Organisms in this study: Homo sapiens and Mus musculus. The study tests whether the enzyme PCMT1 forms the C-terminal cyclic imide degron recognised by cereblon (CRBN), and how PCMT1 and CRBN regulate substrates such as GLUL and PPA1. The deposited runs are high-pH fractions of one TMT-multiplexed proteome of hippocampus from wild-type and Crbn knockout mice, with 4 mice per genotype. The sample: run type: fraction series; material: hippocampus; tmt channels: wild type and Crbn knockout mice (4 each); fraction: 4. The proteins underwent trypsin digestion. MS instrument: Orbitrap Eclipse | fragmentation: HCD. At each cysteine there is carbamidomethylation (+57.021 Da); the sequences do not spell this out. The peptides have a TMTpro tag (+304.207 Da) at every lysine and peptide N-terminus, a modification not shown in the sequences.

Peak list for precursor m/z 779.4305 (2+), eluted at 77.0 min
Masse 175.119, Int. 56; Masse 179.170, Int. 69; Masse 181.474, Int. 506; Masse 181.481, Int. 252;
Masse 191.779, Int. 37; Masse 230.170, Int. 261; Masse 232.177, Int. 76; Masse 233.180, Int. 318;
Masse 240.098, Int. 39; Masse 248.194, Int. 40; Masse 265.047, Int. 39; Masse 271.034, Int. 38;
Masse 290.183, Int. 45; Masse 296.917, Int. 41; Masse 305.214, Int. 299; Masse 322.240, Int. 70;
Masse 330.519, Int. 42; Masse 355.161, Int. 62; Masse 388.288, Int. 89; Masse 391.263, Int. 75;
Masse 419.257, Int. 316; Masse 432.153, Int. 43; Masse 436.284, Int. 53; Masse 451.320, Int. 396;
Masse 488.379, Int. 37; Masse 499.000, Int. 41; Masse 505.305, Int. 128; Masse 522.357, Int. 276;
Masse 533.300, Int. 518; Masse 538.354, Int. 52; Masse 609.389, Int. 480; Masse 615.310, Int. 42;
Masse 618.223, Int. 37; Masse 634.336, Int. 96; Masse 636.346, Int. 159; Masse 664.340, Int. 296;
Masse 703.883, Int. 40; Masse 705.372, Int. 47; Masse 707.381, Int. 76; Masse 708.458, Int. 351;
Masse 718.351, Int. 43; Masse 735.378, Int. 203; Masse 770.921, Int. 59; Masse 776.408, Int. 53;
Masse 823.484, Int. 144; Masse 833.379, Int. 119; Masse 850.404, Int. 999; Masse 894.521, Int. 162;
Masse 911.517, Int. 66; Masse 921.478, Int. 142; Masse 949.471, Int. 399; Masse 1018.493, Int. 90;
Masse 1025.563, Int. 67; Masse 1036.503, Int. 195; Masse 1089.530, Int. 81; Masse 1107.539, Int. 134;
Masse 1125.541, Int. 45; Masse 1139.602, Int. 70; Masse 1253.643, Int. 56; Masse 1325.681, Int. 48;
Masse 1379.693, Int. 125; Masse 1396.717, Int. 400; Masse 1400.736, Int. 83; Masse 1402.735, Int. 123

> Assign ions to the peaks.
305.214 = whole tag; 391.263 = a1; 419.257 = b1; 432.153 = int. NMAD; 451.320 = y1; 505.305 = a2; 522.357 = y2; 533.300 = b2; 609.389 = y3; 636.346 = a3; 664.340 = b3; 707.381 = a4; 708.458 = y4; 718.351 = b4-17; 735.378 = b4; 770.921 = p-17^2; 823.484 = y5; 833.379 = b5-17; 850.404 = b5; 894.521 = y6; 921.478 = a6; 949.471 = b6; 1018.493 = b7-18; 1025.563 = y7; 1036.503 = b7; 1089.530 = b8-18; 1107.539 = b8; 1139.602 = y8

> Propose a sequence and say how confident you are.
NNMADVSAK
Assignment confidence: high, 99%
Alternative assignments: -

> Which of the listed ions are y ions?
y1, y2, y3, y4, y5, y6, y7 and y8.

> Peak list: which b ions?
b1, b2, b3, b4, b5, b6, b7 and b8.

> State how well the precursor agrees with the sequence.
The error is -0.9 ppm relative to the theoretical m/z of 779.4312.

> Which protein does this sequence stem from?
RUS family member 1 (RUSF1, Q96GQ5, Homo sapiens), residues 222 to 230 (other genes whose proteins hold it: 1).